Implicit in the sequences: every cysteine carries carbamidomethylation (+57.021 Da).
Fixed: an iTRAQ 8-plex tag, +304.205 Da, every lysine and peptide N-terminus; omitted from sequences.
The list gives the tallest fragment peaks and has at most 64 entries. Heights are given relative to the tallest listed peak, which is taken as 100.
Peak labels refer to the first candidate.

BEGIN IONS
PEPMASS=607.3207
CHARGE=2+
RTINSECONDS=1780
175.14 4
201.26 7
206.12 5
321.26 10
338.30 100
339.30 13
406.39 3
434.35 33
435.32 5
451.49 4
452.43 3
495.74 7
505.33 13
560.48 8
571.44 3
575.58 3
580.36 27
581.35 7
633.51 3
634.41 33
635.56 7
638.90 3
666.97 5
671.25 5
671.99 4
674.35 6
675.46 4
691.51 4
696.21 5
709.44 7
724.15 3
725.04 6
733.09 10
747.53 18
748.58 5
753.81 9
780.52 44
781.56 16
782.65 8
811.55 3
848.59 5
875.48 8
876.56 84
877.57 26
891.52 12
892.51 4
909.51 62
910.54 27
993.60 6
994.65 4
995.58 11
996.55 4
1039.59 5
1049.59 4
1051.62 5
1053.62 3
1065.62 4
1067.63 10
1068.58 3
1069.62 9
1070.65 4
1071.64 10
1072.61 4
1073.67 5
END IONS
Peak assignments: [(175.14, "y1 +R"), (338.30, "y2 +Y"), (580.36, "y4 +IE"), (709.44, "y5 +E"), (780.52, "y6 +A"), (434.35, "b1 +E"), (505.33, "b2 +A"), (634.41, "b3 +E"), (747.53, "b4 +I"), (876.56, "b5 +E"), (1039.59, "b6 +Y"), (321.26, "y2-NH3"), (691.51, "y5-H2O"), (406.39, "a1"), (848.59, "a5"), (435.32, "b1 13C"), (581.35, "y4 13C"), (635.56, "b3 13C"), (748.58, "b4 13C"), (781.56, "y6 13C"), (877.57, "b5 13C")]
Suggested sequence: EAEIEYR
Confidence in the match: very high
Lower-ranked matches: none in contention
PTMs: only the fixed ones
Formula: C46[13C]7H84N13[15N]O18
Error: -2.0 ppm
Protein match: Proton-coupled zinc antiporter SLC30A9, mitochondrial (Slc30a9, A0A8I5ZUD8)
Location: 195-201
Observed mass: 1212.627 Da
Residues whose order the peaks leave open: none

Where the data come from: This sample is of Rattus rattus origin. Sample conditions: material: INS-1E insulinoma cells; strain: INS-1E. The peptides come from proteins digested with trypsin. The measurements used LTQ Orbitrap Velos as the mass spectrometer and CID for fragmentation. MS2 resolution: low (0.5 m/z tolerance).